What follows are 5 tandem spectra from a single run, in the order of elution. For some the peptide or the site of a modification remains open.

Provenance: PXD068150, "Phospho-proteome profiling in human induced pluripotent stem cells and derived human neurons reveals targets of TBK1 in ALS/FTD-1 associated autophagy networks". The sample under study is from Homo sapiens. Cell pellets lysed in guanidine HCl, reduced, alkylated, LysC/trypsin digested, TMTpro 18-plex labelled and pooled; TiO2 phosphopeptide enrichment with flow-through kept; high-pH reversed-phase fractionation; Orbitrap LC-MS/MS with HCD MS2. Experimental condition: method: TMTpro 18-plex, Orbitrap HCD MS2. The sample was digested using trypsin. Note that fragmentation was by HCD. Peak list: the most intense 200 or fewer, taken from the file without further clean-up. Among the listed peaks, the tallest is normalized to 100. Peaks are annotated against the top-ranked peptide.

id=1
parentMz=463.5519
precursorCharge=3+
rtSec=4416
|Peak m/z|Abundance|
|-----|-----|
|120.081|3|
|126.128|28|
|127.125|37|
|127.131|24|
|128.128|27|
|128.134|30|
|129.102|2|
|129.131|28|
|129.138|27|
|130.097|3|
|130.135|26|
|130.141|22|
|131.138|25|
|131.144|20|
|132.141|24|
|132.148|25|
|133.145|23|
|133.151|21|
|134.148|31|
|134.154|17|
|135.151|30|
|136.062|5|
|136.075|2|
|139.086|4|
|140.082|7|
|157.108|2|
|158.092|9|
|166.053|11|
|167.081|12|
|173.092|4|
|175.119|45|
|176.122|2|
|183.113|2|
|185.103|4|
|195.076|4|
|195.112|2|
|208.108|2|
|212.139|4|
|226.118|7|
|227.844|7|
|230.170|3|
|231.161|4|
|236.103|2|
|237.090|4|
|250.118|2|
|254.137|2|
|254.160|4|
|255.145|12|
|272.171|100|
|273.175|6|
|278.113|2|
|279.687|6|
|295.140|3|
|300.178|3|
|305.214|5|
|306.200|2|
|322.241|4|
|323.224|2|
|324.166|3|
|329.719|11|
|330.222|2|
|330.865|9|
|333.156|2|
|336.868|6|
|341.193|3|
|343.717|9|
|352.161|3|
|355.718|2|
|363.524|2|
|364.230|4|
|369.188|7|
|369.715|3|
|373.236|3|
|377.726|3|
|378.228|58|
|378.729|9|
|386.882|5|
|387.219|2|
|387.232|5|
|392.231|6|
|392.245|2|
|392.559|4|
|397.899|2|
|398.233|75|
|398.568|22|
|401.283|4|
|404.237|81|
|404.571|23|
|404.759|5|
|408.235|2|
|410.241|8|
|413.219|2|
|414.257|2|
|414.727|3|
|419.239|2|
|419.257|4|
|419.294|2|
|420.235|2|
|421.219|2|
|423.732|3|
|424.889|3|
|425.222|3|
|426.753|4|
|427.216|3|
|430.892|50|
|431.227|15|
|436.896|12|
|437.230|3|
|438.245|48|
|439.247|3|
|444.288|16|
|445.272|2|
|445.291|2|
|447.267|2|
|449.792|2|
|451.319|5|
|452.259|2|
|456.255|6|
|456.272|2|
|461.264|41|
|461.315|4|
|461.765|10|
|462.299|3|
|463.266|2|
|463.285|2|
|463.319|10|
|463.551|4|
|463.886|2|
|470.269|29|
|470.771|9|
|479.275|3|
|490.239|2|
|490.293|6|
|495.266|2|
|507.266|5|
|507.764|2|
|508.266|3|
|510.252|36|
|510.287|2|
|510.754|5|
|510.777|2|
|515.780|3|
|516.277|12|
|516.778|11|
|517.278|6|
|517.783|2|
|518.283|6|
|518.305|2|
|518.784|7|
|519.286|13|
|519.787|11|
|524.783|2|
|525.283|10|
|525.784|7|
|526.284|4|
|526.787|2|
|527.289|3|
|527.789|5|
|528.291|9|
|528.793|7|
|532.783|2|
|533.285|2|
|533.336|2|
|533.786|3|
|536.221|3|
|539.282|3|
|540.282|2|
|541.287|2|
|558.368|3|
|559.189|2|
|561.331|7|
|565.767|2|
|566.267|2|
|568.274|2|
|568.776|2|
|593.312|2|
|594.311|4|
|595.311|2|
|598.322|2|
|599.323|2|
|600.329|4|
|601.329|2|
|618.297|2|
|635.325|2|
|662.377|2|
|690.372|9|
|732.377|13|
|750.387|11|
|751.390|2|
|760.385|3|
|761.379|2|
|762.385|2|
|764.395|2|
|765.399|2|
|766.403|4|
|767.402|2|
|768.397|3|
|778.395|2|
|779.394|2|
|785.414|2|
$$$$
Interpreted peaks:
reporter ion	126.128
reporter ion	127.125
reporter ion	127.131
reporter ion	128.128
reporter ion	128.134
reporter ion	129.131
reporter ion	129.138
reporter ion	130.135
reporter ion	130.141
reporter ion	131.138
reporter ion	131.144
reporter ion	132.141
reporter ion	132.148
reporter ion	133.145
reporter ion	133.151
reporter ion	134.148
reporter ion	134.154
reporter ion	135.151
y1-H2O	157.108
y1-NH3	158.092
y1	175.119
y1 iso1	176.122
b1++	231.161
y2-H2O	254.160
y2-NH3	255.145
y2	272.171
y2 iso1	273.175
b2++	279.687
whole tag	305.214
y3-H3PO4	341.193
b3++	343.717
b4-H3PO4++	378.228
b4-H3PO4++ iso1	378.729
b5-H3PO4++	426.753
b4++	427.216
precursor-H3PO4+++	430.892
precursor-H3PO4+++ iso1	431.227
y4-H3PO4	438.245
y4-H3PO4 iso1	439.247
b1	461.315
precursor+++	463.551
precursor+++ iso1	463.886
b6-H3PO4++	510.252
b6-H3PO4++ iso1	510.754
y4	536.221
b2	558.368
Suggested sequence: (tmtpro)-RPQS(ph)PS(ph)PR, firm, 99%
Formula: C46[13C]7H92N16[15N]2O21P2; Share of listed intensity explained: 51%; Stretches of unproven order: P5-S6

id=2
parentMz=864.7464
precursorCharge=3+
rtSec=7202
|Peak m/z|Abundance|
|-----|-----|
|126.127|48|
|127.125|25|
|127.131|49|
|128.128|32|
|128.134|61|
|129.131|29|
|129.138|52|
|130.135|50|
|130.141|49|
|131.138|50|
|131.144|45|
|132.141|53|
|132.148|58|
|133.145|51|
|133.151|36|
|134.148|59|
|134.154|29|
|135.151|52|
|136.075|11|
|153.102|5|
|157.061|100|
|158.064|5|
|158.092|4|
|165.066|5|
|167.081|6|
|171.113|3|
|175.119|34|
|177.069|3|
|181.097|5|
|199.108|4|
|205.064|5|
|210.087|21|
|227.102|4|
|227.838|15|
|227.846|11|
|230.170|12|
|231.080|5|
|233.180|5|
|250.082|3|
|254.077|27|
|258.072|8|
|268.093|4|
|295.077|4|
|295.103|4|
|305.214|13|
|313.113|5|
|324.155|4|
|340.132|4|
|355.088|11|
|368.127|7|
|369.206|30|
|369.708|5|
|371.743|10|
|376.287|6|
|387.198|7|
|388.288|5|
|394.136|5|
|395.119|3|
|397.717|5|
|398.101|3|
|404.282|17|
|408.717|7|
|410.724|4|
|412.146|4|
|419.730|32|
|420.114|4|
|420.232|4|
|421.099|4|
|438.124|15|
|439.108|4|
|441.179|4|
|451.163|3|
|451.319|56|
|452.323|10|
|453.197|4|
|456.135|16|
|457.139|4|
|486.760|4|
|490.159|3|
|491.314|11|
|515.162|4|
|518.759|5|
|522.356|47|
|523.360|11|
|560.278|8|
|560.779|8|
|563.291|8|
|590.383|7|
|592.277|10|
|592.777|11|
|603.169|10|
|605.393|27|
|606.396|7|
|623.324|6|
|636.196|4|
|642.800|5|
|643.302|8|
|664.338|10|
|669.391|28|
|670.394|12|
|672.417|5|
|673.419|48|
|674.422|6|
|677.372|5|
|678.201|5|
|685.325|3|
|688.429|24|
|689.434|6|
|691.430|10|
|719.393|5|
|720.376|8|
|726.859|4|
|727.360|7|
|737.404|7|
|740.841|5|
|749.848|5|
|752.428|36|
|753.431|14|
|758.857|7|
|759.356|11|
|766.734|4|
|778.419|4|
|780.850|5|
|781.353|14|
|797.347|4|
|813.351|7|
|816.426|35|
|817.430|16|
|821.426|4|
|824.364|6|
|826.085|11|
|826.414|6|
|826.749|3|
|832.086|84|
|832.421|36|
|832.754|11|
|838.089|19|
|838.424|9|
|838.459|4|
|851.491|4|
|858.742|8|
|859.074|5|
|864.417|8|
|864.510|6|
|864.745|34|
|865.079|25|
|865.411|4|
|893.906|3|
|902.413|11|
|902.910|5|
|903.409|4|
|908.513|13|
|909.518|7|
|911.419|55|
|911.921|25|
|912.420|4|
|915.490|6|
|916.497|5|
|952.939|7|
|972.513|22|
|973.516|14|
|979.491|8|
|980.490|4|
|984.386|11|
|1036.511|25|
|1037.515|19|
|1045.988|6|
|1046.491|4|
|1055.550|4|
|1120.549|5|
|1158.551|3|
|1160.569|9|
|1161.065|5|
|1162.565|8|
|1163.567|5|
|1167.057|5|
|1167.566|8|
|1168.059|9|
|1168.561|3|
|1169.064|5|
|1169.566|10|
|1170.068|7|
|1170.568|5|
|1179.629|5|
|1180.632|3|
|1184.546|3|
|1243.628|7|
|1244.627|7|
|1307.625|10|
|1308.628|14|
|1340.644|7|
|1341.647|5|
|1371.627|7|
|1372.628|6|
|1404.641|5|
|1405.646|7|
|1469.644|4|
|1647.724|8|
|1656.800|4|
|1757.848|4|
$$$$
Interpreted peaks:
reporter ion	126.127
reporter ion	127.125
reporter ion	127.131
reporter ion	128.128
reporter ion	128.134
reporter ion	129.131
reporter ion	129.138
reporter ion	130.135
reporter ion	130.141
reporter ion	131.138
reporter ion	131.144
reporter ion	132.141
reporter ion	132.148
reporter ion	133.145
reporter ion	133.151
reporter ion	134.148
reporter ion	134.154
reporter ion	135.151
y1-NH3	158.092
y1	175.119
whole tag	305.214
internal PPE	324.155
y6++	369.206
y6++ iso1	369.708
a1	376.287
y3	387.198
b1	404.282
y7-H2O++	410.724
y7++	419.730
y7++ iso1	420.232
internal PPEE	453.197
b2	491.314
internal PPRPD	563.291
b3	590.383
y5-NH3	623.324
b4-H3PO4	673.419
b4-H3PO4 iso1	674.422
y12++	685.325
y6-H2O	719.393
y6-NH3	720.376
y6	737.404
y13-H2O++	740.841
y13++	749.848
y7-NH3	821.426
precursor-H3PO4+++	832.086
precursor-H3PO4+++ iso1	832.421
precursor-H3PO4+++ iso2	832.754
y7	838.459
precursor-H2O+++	858.742
precursor-H2O+++ iso1	859.074
precursor+++	864.745
precursor+++ iso1	865.079
precursor+++ iso2	865.411
y16-H2O++	902.413
y16-H2O++ iso1	902.910
y16-H2O++ iso2	903.409
y16++	911.419
y16++ iso1	911.921
y16++ iso2	912.420
y17-H3PO4++	952.939
y19-H3PO4++	1045.988
y19-H3PO4++ iso1	1046.491
b19-H3PO4++	1160.569
b19-H3PO4++ iso1	1161.065
b13-H3PO4	1656.800
b14-H3PO4	1757.848
Suggested sequence: (tmtpro)-VSVT(ph)PPEESQNSDTPPRPDR, fair, 65% or (tmtpro)-VSVTPPEESQNS(ph)DTPPRPDR, speculative, 15% or (tmtpro)-VSVTPPEES(ph)QNSDTPPRPDR, speculative, 10%

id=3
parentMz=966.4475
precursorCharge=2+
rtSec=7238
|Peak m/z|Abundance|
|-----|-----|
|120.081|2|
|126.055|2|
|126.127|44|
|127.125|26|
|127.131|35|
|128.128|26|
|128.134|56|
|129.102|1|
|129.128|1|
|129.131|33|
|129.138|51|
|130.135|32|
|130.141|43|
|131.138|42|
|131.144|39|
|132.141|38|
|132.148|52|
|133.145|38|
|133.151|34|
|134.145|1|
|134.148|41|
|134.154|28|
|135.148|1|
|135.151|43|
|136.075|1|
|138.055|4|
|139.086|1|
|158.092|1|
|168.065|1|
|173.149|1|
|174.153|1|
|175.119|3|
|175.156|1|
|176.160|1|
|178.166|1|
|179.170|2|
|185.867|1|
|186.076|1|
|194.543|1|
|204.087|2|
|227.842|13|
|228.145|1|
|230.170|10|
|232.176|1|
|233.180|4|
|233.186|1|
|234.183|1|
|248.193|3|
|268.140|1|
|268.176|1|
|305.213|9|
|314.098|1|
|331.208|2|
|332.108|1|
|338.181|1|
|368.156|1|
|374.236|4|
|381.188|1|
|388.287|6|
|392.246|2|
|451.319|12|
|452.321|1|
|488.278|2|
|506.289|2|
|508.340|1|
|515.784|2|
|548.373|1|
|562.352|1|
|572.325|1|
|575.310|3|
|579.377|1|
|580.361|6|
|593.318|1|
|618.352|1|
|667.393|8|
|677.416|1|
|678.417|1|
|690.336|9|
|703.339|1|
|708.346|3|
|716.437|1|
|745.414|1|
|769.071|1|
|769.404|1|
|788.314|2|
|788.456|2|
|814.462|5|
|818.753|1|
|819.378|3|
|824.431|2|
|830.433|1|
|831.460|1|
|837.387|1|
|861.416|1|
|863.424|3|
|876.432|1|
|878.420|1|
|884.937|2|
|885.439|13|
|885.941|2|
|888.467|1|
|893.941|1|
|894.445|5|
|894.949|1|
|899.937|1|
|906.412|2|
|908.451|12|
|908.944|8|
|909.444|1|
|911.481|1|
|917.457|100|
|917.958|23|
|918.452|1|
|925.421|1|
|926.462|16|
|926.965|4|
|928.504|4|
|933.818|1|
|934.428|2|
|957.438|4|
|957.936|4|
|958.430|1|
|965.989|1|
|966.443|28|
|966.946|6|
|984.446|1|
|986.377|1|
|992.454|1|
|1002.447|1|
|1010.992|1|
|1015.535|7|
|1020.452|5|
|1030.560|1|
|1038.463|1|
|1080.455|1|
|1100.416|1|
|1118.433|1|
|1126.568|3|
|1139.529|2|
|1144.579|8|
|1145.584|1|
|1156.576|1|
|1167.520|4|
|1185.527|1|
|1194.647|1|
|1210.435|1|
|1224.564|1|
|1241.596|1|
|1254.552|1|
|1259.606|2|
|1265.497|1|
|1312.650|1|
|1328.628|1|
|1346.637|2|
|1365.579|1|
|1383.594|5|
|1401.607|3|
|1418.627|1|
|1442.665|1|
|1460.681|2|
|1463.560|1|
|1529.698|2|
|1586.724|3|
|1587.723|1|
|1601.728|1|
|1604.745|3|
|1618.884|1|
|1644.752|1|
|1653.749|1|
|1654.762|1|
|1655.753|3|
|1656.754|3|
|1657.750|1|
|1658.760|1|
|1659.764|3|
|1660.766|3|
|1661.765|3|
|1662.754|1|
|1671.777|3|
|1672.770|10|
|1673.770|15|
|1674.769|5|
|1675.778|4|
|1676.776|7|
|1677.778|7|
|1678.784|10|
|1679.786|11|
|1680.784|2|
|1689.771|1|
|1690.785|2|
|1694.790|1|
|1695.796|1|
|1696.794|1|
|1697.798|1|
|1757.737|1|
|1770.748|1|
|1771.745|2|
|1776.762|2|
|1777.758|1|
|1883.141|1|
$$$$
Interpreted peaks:
imm. F	120.081
reporter ion	126.127
reporter ion	127.125
reporter ion	127.131
reporter ion	128.128
reporter ion	128.134
reporter ion	129.128
reporter ion	129.131
reporter ion	129.138
reporter ion	130.135
reporter ion	130.141
reporter ion	131.138
reporter ion	131.144
reporter ion	132.141
reporter ion	132.148
reporter ion	133.145
reporter ion	133.151
reporter ion	134.145
reporter ion	134.148
reporter ion	134.154
reporter ion	135.148
reporter ion	135.151
whole tag	305.213
internal DES-H2O	314.098
internal DES	332.108
b1	392.246
y1	451.319
y1 iso1	452.321
b2-H2O	488.278
b2	506.289
y2-H2O	562.352
b3-H3PO4	575.310
y2	580.361
y3	667.393
b4-H3PO4	690.336
b4	788.314
y4	814.462
b5-H3PO4	819.378
b6-H3PO4	906.412
y5-NH3	911.481
precursor-H3PO4++	917.457
precursor-H3PO4++ iso1	917.958
y5	928.504
precursor-H2O++	957.438
precursor-H2O++ iso1	957.936
precursor-H2O++ iso2	958.430
precursor++	966.443
precursor++ iso1	966.946
b6-H2O	986.377
y6	1015.535
b7-H3PO4	1020.452
b7-H2O	1100.416
b7	1118.433
y7-H2O	1126.568
y7	1144.579
y7 iso1	1145.584
b8-H3PO4	1167.520
y8-H2O	1241.596
b9-H3PO4	1254.552
y8	1259.606
b8	1265.497
y9-H3PO4	1328.628
b10-H3PO4	1383.594
y10-H3PO4	1442.665
b10-H2O	1463.560
Suggested sequence: (tmtpro)-SNS(ph)DESNFSEK(tmtpro), good, 85% or (tmtpro)-S(ph)NSDESNFSEK(tmtpro), speculative, 15%
Formula: C65[13C]14H125N16[15N]4O33P; Share of listed intensity explained: 76%; Stretches of unproven order: none

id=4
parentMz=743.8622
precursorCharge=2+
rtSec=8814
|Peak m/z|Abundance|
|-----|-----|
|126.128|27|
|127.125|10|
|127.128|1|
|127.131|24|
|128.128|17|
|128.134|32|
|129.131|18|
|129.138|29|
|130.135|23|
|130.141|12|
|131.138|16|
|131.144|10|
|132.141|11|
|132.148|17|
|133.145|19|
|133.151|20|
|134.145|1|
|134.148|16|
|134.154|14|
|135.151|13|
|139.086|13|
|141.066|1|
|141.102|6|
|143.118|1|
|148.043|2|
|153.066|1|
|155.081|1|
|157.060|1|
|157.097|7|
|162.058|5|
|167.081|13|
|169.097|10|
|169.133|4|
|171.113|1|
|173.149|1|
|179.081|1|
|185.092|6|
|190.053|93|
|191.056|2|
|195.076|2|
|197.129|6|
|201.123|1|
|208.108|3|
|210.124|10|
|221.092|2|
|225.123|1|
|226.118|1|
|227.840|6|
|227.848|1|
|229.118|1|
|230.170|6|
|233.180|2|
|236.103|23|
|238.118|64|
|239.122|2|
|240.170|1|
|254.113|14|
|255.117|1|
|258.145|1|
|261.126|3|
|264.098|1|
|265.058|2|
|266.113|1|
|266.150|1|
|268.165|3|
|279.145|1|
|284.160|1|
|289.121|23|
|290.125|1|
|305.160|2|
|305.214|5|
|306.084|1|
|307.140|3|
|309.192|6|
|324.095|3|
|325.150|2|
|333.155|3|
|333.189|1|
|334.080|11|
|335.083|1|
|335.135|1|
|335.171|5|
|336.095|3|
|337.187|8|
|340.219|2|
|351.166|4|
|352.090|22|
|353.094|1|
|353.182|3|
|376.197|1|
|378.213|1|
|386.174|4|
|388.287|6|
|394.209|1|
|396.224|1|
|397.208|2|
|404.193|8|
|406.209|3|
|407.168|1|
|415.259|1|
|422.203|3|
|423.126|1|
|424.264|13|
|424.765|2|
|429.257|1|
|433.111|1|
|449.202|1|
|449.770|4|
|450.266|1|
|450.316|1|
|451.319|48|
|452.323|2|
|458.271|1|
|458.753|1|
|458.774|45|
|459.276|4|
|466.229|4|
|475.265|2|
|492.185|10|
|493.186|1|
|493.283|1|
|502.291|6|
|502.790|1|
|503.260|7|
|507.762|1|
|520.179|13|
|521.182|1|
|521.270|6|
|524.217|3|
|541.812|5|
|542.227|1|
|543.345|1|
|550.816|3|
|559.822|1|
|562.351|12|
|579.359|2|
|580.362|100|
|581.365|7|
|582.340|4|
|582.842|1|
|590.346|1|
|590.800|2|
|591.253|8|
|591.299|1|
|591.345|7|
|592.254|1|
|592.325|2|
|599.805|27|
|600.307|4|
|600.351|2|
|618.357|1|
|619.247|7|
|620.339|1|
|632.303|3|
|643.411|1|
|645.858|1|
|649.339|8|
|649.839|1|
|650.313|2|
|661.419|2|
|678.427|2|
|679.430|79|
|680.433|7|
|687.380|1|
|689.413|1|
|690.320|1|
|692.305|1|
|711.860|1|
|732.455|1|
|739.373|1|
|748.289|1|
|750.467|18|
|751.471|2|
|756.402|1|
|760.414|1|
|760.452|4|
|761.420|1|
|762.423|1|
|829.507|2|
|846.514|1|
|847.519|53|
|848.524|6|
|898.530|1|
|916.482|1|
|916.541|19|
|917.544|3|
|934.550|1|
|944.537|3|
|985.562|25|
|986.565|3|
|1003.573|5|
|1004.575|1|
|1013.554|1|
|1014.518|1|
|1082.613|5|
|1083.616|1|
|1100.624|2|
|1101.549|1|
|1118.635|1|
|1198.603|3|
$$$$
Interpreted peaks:
reporter ion	126.128
reporter ion	127.125
reporter ion	127.128
reporter ion	127.131
reporter ion	128.128
reporter ion	128.134
reporter ion	129.131
reporter ion	129.138
reporter ion	130.135
reporter ion	130.141
reporter ion	131.138
reporter ion	131.144
reporter ion	132.141
reporter ion	132.148
reporter ion	133.145
reporter ion	133.151
reporter ion	134.145
reporter ion	134.148
reporter ion	134.154
reporter ion	135.151
internal PA-CO	141.102
internal AV-CO	143.118
internal PS-CO	157.097
a1	162.058
internal PS-H2O	167.081
internal PA	169.097
internal VP-CO	169.133
internal AV	171.113
internal PS	185.092
b1	190.053
b1 iso1	191.056
internal VP	197.129
internal VE-CO	201.123
b2-CH4SO	225.123
internal VE	229.118
a2	261.126
internal S(ph)P	265.058
internal VPS-H2O	266.150
internal PAV	268.165
internal VPS	284.160
b2	289.121
b2 iso1	290.125
whole tag	305.214
internal PSS(ph)-H2O	334.080
internal PSS(ph)-H2O iso1	335.083
internal S(ph)PA	336.095
internal PSS(ph)	352.090
internal PSS(ph) iso1	353.094
b3	386.174
internal PAVE	397.208
y5-H2O++	415.259
internal SS(ph)PA	423.126
y5++	424.264
y5++ iso1	424.765
y1	451.319
y1 iso1	452.323
y6-H3PO4++	458.774
y6-H3PO4++ iso1	459.276
y7-H3PO4++	502.291
y7-H3PO4++ iso1	502.790
y6++	507.762
internal PSS(ph)PA	520.179
internal PSS(ph)PA iso1	521.182
b5-H3PO4	542.227
y8-H3PO4++	550.816
y2-H2O	562.351
y2	580.362
y2 iso1	581.365
y8-H2O++	590.800
y8-H2O++ iso1	591.299
y8++	599.805
y8++ iso1	600.307
y9-H3PO4++	600.351
internal PSS(ph)PAV	619.247
y9++	649.339
y9++ iso1	649.839
y3-H2O	661.419
y3	679.430
y3 iso1	680.433
precursor-CH4SO++	711.860
y4-H2O	732.455
y4	750.467
y4 iso1	751.471
y5-H2O	829.507
y5	847.519
y5 iso1	848.524
y6-H3PO4	916.541
y6-H3PO4 iso1	917.544
y7-H3PO4	1003.573
y7-H3PO4 iso1	1004.575
y6	1014.518
y8-H3PO4	1100.624
y7	1101.549
y8	1198.603
Suggested sequence: (ac)-M(ox)VPSS(ph)PAVEK(tmtpro), firm, 99%
Formula: C55[13C]7H105N12[15N]2O23PS; Share of listed intensity explained: 74%; Stretches of unproven order: none

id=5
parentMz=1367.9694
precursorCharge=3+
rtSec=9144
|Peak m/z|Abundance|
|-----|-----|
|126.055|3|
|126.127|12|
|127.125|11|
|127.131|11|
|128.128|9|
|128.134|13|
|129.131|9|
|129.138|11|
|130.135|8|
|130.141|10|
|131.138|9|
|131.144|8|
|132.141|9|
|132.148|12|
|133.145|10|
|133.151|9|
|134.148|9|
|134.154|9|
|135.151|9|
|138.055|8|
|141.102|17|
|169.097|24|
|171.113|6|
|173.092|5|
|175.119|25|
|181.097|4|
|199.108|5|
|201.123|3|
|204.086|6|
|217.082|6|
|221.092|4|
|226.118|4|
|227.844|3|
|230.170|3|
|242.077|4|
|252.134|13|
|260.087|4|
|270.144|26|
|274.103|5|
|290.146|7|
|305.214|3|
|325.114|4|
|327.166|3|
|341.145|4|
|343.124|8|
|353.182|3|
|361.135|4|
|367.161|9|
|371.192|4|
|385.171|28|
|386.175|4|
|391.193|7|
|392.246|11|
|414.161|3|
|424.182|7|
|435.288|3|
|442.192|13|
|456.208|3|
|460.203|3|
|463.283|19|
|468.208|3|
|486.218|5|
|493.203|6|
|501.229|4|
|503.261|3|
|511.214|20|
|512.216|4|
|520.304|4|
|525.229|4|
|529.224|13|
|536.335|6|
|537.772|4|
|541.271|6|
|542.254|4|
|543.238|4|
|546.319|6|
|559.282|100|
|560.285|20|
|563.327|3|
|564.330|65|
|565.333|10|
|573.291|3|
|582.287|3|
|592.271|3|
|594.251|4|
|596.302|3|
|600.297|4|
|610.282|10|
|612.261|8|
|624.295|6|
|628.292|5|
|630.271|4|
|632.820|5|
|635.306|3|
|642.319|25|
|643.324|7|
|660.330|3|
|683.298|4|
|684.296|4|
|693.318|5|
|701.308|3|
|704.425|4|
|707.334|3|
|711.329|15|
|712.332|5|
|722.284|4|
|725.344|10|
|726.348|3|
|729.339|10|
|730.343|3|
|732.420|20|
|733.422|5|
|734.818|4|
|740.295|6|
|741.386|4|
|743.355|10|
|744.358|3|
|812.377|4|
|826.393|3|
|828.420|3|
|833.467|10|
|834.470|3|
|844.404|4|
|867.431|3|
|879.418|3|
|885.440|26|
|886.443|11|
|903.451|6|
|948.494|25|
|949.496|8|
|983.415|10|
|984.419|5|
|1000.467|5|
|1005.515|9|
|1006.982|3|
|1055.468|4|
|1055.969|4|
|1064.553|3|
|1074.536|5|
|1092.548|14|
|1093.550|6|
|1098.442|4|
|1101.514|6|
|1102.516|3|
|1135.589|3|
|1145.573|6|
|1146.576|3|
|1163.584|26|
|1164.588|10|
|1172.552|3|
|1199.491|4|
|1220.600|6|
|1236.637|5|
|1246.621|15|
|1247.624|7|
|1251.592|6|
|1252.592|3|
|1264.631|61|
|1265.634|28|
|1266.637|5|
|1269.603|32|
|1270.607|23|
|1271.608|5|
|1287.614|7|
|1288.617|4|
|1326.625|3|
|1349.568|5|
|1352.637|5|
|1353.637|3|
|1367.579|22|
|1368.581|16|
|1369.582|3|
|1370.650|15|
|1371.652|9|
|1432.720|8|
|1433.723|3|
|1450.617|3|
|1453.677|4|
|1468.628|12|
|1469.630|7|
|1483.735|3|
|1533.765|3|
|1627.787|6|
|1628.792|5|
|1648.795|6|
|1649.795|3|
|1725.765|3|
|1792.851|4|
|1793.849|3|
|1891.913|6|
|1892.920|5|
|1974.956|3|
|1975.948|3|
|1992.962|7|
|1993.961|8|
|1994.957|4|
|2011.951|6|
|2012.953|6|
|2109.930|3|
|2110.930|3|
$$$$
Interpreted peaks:
reporter ion	126.127
reporter ion	127.125
reporter ion	127.131
reporter ion	128.128
reporter ion	128.134
reporter ion	129.131
reporter ion	129.138
reporter ion	130.135
reporter ion	130.141
reporter ion	131.138
reporter ion	131.144
reporter ion	132.141
reporter ion	132.148
reporter ion	133.145
reporter ion	133.151
reporter ion	134.148
reporter ion	134.154
reporter ion	135.151
internal PA-CO	141.102
internal PA	169.097
internal TP-CO	171.113
internal AT	173.092
y1	175.119
internal TP-H2O	181.097
internal TP	199.108
internal VT	201.123
internal TD	217.082
internal DGS-H2O	242.077
internal ATP-H2O	252.134
internal DGS	260.087
internal ATP	270.144
internal TDG	274.103
y2	290.146
whole tag	305.214
internal TDGS	361.135
internal TPAT	371.192
internal PATD	385.171
internal PATD iso1	386.175
y3	391.193
b1	392.246
a2	435.288
internal PATDG	442.192
b2	463.283
internal PATDGS	529.224
a3	536.335
y5-H2O	541.271
y5-NH3	542.254
b3-H2O	546.319
y5	559.282
y5 iso1	560.285
b3	564.330
b3 iso1	565.333
y13-H3PO4++	635.306
y6-H3PO4	642.319
y6-H3PO4 iso1	643.324
y13++	684.296
a5	704.425
y6-H2O	722.284
b5	732.420
b5 iso1	733.422
y14++	734.818
y6	740.295
y7-H3PO4	741.386
y8-H3PO4	828.420
b6	833.467
b6 iso1	834.470
y9-H3PO4	885.440
y9-H3PO4 iso1	886.443
b7	948.494
b7 iso1	949.496
y9	983.415
y9 iso1	984.419
y10-H3PO4	1000.467
b8	1005.515
y21++	1055.468
y21++ iso1	1055.969
a9	1064.553
b9-H2O	1074.536
b9	1092.548
b9 iso1	1093.550
y10	1098.442
y11-H3PO4	1101.514
y11-H3PO4 iso1	1102.516
a10	1135.589
b10-H2O	1145.573
b10-H2O iso1	1146.576
b10	1163.584
b10 iso1	1164.588
y12-H3PO4	1172.552
y11	1199.491
a11	1236.637
b11-H2O	1246.621
b11-H2O iso1	1247.624
b11	1264.631
b11 iso1	1265.634
b11 iso2	1266.637
y13-H3PO4	1269.603
y13-H3PO4 iso1	1270.607
y13-H3PO4 iso2	1271.608
y13-H2O	1349.568
y14-H3PO4	1370.650
y14-H3PO4 iso1	1371.652
b13	1432.720
b13 iso1	1433.723
y14-H2O	1450.617
y14	1468.628
y14 iso1	1469.630
y15-H3PO4	1483.735
b14	1533.765
y17-H3PO4	1627.787
y17-H3PO4 iso1	1628.792
b15	1648.795
b15 iso1	1649.795
y17	1725.765
b17	1792.851
b17 iso1	1793.849
b18	1891.913
b18 iso1	1892.920
b19-H2O	1974.956
b19-H2O iso1	1975.948
b19	1992.962
b19 iso1	1993.961
b19 iso2	1994.957
y21-H3PO4	2011.951
y21-H3PO4 iso1	2012.953
y21	2109.930
y21 iso1	2110.930
Suggested sequence: (tmtpro)-SATPATDGSATPATDGSVTPATDGSITPATDGSVT(ph)PATDR, firm, 99%
Formula: C159[13C]7H271N44[15N]2O72P; Share of listed intensity explained: 77%; Stretches of unproven order: P4-A5, P12-A13, G16-S17, P20-D23, G24-I26, P28-A29, G32-V34, P36-A37